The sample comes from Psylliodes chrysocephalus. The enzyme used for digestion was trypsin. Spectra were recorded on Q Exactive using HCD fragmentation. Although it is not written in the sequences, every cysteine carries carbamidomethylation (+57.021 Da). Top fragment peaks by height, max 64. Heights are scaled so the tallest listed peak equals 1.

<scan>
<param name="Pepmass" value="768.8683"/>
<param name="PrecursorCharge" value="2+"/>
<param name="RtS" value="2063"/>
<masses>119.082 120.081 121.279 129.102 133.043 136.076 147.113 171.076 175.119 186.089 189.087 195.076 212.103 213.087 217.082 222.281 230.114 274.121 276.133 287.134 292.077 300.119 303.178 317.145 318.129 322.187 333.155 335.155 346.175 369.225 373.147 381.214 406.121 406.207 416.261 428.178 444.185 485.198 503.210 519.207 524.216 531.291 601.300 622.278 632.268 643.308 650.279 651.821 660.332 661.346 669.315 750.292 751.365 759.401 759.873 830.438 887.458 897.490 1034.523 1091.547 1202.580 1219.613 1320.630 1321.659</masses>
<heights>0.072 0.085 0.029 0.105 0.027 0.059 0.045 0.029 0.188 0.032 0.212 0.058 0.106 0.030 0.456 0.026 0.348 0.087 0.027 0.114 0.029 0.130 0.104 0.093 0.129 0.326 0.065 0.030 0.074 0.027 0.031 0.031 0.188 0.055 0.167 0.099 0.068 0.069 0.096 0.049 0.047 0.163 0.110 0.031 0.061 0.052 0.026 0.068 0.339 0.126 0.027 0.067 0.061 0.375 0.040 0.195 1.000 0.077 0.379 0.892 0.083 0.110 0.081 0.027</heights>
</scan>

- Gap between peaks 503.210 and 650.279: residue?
  The distance between the peaks is 147.069, which fits the residue mass of phenylalanine (F), 147.068.

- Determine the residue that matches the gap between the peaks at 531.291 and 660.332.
  The difference is 129.041, which corresponds to glutamate (E), residue mass 129.043.

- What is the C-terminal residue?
  Arginine (R)

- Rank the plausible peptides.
  SETQGFGAVEDIQR, probability 99%

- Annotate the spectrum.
  imm(F) at 120.08, y1 at 175.12, int(QG) at 186.09, a2 at 189.09, int(TQ-H2O) at 212.10, b2 at 217.08, int(TQ) at 230.11, int(FGA) at 276.13, int(TQG) at 287.13, b3-H2O at 300.12, y2 at 303.18, b3 at 318.13, int(QGF) at 333.16, y3 at 416.26, b4-H2O at 428.18, b5-H2O at 485.20, b5 at 503.21, y4 at 531.29, y11-H2O(2+) at 601.30, b6-H2O at 632.27, y5-NH3 at 643.31, b6 at 650.28, y12-H2O(2+) at 651.82, y5 at 660.33, y6 at 759.40, y7 at 830.44, y8 at 887.46, y9 at 1034.52, y10 at 1091.55, y11-NH3 at 1202.58, y11 at 1219.61